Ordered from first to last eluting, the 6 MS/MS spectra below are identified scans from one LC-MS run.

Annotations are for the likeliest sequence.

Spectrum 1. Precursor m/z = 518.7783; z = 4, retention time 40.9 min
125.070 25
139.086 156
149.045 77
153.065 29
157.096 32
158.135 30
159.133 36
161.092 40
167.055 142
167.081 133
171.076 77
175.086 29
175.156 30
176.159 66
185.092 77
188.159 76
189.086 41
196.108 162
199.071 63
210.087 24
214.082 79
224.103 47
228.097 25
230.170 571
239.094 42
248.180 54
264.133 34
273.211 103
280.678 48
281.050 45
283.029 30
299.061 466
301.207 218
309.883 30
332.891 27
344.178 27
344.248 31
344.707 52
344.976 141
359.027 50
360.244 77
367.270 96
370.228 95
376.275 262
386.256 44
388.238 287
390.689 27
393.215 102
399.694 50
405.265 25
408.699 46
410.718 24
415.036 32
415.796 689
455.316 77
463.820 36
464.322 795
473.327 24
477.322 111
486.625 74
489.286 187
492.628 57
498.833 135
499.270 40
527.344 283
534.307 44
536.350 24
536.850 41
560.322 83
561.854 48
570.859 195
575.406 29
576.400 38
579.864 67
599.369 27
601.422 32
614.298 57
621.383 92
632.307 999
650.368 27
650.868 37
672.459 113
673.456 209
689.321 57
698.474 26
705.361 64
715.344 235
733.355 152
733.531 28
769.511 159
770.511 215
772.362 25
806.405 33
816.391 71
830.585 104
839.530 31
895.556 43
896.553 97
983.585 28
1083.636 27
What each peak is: 376.28 = y1+, 733.53 = y2+, 367.27 = y2++, 830.59 = y3+, 415.80 = y3++, 464.32 = y4++, 309.88 = y4+++, 301.21 = b1+, 388.24 = b2+, 632.31 = b4+, 733.36 = b5+, 498.83 = y5-H3PO4++, 527.34 = y6-H3PO4++, 570.86 = y7-H3PO4++, 621.38 = y8-H3PO4++, 370.23 = b2-H2O+, 499.27 = b3-H2O+, 614.30 = b4-H2O+, 715.34 = b5-H2O+, 816.39 = b6-H2O+, 273.21 = a1+, 360.24 = a2+, 489.29 = a3+, 705.36 = a5+, 161.09 = TS-CO internal, 171.08 = TS-H2O internal, 189.09 = TS internal, 455.32 = PK[TMT6plex] internal, 230.17 = cleaved tag
Rank 1: [TMT6plex]-ASEDTTSGS[Phospho]PPK[TMT6plex]K[TMT6plex] (confidence 95%)
Mods: a TMT 6/10/11-plex tag on the N-terminus, phosphorylation on S9, a TMT 6/10/11-plex tag on K12 and a TMT 6/10/11-plex tag on K13
Precursor error: +1.6 ppm
Protein: Apoptosis inhibitor 5 (API5, Q9BZZ5)
Measured neutral mass: 2071.084 Da

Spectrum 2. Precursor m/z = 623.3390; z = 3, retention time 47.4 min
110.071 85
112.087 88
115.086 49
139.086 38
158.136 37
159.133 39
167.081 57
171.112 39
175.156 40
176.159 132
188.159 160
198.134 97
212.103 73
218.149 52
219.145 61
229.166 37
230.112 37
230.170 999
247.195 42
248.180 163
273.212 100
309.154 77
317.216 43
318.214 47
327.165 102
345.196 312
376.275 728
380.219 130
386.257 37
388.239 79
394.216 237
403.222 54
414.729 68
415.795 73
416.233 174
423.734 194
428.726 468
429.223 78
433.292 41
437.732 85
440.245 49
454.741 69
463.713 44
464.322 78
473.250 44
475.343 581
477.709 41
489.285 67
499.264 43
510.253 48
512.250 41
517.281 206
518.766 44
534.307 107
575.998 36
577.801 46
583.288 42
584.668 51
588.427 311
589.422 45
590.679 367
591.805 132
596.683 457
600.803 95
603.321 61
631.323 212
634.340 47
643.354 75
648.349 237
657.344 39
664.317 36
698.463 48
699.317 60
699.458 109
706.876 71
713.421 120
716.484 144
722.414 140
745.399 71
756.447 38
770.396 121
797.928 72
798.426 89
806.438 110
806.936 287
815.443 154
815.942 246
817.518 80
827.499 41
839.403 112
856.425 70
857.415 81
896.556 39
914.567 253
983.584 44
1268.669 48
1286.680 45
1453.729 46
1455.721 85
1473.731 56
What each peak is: 376.28 = y1+, 475.34 = y2+, 588.43 = y3+, 716.48 = y4+, 345.20 = b1+, 416.23 = b2+, 517.28 = b3+, 631.32 = b4+, 394.22 = b5++, 699.46 = y4-NH3+, 713.42 = y11-H3PO4++, 770.40 = b5-NH3+, 428.73 = b6-H3PO4++, 591.81 = b9-H3PO4++, 648.35 = b10-H3PO4++, 388.24 = a2+, 489.29 = a3+, 590.68 = p-H3PO4+++, 309.15 = PTQ-H2O internal, 327.17 = PTQ internal, 112.09 = imm(R-NH3), 230.17 = cleaved tag
Rank 1: [TMT6plex]-DATNRS[Phospho]PTQIVK[TMT6plex] (confidence 98%)
Mods: a TMT 6/10/11-plex tag on the N-terminus, phosphorylation on S6 and a TMT 6/10/11-plex tag on K12
Precursor error: -1.0 ppm
Protein: Rho GTPase-activating protein 32 (ARHGAP32, A7KAX9)
Measured neutral mass: 1866.995 Da

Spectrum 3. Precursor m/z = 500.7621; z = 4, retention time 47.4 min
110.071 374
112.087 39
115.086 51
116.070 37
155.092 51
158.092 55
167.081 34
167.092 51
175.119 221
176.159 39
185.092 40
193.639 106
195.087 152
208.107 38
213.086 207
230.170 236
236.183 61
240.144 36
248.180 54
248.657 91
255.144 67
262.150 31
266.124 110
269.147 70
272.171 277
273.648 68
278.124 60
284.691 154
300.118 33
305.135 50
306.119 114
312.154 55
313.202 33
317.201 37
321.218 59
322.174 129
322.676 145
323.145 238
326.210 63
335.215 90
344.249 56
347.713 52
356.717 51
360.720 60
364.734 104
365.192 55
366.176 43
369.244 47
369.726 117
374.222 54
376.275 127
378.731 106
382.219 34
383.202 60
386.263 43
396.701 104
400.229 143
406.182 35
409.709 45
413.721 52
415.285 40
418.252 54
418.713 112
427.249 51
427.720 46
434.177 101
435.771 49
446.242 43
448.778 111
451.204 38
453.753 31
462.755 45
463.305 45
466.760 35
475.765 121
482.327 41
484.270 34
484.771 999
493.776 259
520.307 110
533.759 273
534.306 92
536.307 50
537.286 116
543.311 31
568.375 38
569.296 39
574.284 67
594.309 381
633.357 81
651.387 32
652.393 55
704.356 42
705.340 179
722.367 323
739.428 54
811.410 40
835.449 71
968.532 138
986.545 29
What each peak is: 175.12 = y1+, 272.17 = y2+, 400.23 = y3+, 537.29 = y4+, 269.15 = y4++, 594.31 = y5+, 722.37 = y6+, 835.45 = y7+, 193.64 = b1++, 427.72 = b5++, 533.76 = b7++, 158.09 = y1-NH3+, 255.14 = y2-NH3+, 382.22 = y3-H2O+, 383.20 = y3-NH3+, 705.34 = y6-NH3+, 482.33 = b2-NH3+, 568.38 = b3-H3PO4+, 284.69 = b3-H3PO4++, 335.22 = b4-H3PO4++, 378.73 = b5-H3PO4++, 418.71 = b5-H2O++, 968.53 = b7-H3PO4+, 484.77 = b7-H3PO4++, 534.31 = b8-H3PO4++, 574.28 = b8-H2O++, 167.08 = SP-H2O internal, 167.09 = GH-CO internal, 185.09 = SP internal, 195.09 = GH internal, 213.09 = PD internal, 266.12 = HQ internal, 300.12 = SPD internal, 312.15 = PDV internal, 323.15 = QGH internal, 451.20 = QGHQ internal, 110.07 = imm(H), 112.09 = imm(R-NH3), 230.17 = cleaved tag
Rank 1: [TMT6plex]-RLS[Phospho]TSPDVIQGHQPR (confidence 95%)
Mods: a TMT 6/10/11-plex tag on the N-terminus and phosphorylation on S3
Precursor error: -0.5 ppm
Protein: Ubiquitin-conjugating enzyme E2 J1 (UBE2J1, Q9Y385)
Measured neutral mass: 1999.019 Da

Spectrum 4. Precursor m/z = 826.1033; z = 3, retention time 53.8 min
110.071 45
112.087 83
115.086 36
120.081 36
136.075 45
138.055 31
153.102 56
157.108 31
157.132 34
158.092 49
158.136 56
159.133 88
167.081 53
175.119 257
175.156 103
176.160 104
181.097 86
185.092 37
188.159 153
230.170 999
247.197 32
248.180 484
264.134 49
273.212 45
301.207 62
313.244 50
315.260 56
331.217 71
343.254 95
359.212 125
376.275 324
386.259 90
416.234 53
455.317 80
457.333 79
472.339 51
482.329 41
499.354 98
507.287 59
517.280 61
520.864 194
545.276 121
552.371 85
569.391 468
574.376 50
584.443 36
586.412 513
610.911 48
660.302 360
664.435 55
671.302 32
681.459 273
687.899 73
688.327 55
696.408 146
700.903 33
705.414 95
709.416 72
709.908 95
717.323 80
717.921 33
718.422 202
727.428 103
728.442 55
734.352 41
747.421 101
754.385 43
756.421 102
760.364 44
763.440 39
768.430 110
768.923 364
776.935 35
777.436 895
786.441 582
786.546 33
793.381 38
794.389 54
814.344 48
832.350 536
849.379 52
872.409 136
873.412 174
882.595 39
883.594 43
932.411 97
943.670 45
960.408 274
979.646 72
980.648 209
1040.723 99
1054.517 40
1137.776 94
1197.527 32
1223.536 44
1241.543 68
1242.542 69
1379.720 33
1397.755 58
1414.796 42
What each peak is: 376.28 = y1+, 586.41 = y3+, 943.67 = y4+, 472.34 = y4++, 1040.72 = y5+, 520.86 = y5++, 1137.78 = y6+, 569.39 = y6++, 359.21 = b1+, 416.23 = b2+, 545.28 = b3+, 660.30 = b4+, 717.32 = b5+, 832.35 = b6+, 960.41 = b7+, 610.91 = y7-H3PO4++, 814.34 = b6-H2O+, 1241.54 = b10-H3PO4+, 331.22 = a1+, 517.28 = a3+, 932.41 = a7+, 552.37 = PPK[TMT6plex] internal, 230.17 = cleaved tag, 1242.54 = b10-H3PO4+ 13C
Rank 1: [TMT6plex]-EGEDGDQPTT[Phospho]PPK[TMT6plex]PLK[TMT6plex] (confidence 95%)
Mods: a TMT 6/10/11-plex tag on the N-terminus, phosphorylation on T10, a TMT 6/10/11-plex tag on K13 and a TMT 6/10/11-plex tag on K16
Precursor error: +0.6 ppm
Protein: DNA ligase 1 (LIG1, P18858)
Measured neutral mass: 2475.288 Da

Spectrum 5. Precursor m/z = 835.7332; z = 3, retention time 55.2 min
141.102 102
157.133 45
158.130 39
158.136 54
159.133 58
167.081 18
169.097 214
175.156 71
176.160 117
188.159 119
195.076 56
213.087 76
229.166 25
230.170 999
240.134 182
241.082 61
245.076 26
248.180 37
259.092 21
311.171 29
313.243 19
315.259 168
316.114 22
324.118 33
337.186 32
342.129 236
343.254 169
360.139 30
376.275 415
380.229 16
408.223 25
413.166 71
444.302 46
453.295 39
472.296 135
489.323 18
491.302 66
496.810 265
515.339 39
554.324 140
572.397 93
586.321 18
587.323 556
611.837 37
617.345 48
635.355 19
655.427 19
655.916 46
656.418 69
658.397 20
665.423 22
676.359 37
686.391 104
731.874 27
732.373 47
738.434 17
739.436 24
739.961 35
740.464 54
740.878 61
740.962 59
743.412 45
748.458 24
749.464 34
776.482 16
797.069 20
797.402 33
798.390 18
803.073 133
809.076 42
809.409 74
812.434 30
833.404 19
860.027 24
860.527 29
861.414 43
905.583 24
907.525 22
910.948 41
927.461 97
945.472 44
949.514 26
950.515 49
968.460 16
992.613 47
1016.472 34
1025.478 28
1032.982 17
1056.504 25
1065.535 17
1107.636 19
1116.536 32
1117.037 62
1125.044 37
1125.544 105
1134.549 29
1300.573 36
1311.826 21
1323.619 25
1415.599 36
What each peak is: 376.28 = y1+, 491.30 = y2+, 905.58 = y4+, 453.30 = y4++, 992.61 = y5+, 496.81 = y5++, 1107.64 = y6+, 554.32 = y6++, 611.84 = y7++, 676.36 = y8++, 740.88 = y9++, 798.39 = y10++, 343.25 = b1+, 472.30 = b2+, 587.32 = b3+, 686.39 = b4+, 743.41 = b5+, 731.87 = y9-H2O++, 732.37 = y9-NH3++, 861.41 = y12-H3PO4++, 910.95 = y13-H3PO4++, 968.46 = y14-H3PO4++, 1032.98 = y15-H3PO4++, 812.43 = b6-H3PO4+, 927.46 = b7-H3PO4+, 1056.50 = b8-H3PO4+, 1300.57 = b10-H3PO4+, 1415.60 = b11-H3PO4+, 1016.47 = b15-H3PO4++, 315.26 = a1+, 444.30 = a2+, 658.40 = a4+, 803.07 = p-H3PO4+++, 241.08 = EE-H2O internal, 245.08 = ED internal, 259.09 = EE internal, 617.35 = DSGK[TMT6plex] internal, 230.17 = cleaved tag
Rank 1: [TMT6plex]-IEDVGS[Phospho]DEEDDSGK[TMT6plex]DK[TMT6plex] (confidence 99%)
Mods: a TMT 6/10/11-plex tag on the N-terminus, phosphorylation on S6, a TMT 6/10/11-plex tag on K14 and a TMT 6/10/11-plex tag on K16
Precursor error: +0.1 ppm
Measured neutral mass: 2504.178 Da

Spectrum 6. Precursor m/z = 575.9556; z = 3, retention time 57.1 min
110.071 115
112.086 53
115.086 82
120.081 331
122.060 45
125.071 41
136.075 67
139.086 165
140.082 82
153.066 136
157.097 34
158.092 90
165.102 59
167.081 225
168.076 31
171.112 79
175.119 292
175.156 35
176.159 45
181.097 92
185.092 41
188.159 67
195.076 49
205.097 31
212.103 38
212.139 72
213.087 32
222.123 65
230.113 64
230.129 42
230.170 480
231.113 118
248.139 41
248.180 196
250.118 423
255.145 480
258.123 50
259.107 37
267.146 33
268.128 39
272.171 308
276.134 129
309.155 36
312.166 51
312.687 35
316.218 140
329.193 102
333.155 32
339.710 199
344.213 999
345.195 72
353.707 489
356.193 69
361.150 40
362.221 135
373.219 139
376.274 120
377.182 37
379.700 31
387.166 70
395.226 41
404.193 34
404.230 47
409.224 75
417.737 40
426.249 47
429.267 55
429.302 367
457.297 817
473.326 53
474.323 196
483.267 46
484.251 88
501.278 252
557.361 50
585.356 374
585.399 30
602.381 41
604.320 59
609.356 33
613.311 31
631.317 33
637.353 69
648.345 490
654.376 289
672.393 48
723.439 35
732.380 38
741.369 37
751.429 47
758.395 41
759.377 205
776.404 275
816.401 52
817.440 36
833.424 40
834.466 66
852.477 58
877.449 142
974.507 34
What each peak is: 175.12 = y1+, 272.17 = y2+, 373.22 = y3+, 501.28 = y4+, 648.35 = y5+, 776.40 = y6+, 877.45 = y7+, 974.51 = y8+, 344.21 = b1+, 457.30 = b2+, 585.36 = b3+, 158.09 = y1-NH3+, 255.15 = y2-NH3+, 356.19 = y3-NH3+, 483.27 = y4-H2O+, 484.25 = y4-NH3+, 631.32 = y5-NH3+, 758.40 = y6-H2O+, 759.38 = y6-NH3+, 379.70 = y6-H2O++, 654.38 = b4-H3PO4+, 751.43 = b5-H3PO4+, 852.48 = b6-H3PO4+, 316.22 = a1+, 429.30 = a2+, 557.36 = a3+, 212.10 = TQ-H2O internal, 230.11 = TQ internal, 248.14 = QF-CO internal, 276.13 = QF internal, 377.18 = TQF internal, 404.19 = QFQ internal, 112.09 = imm(R-NH3), 120.08 = imm(F), 230.17 = cleaved tag
Rank 1: [TMT6plex]-NLQS[Phospho]PTQFQTPR (confidence 99%)
Mods: a TMT 6/10/11-plex tag on the N-terminus and phosphorylation on S4
Precursor error: -0.0 ppm
Protein: Serine/threonine-protein kinase ULK1 (ULK1, O75385)
Measured neutral mass: 1724.845 Da

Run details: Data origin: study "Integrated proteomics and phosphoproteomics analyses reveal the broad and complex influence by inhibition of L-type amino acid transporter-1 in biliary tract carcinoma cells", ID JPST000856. organism=Homo sapiens. The sample: strain: KKU-213; material: biliary tract cancer cells; extract: IMAC phosphopeptide enrichment. The proteins underwent trypsin digestion. What were the spectra measured on? Q Exactive.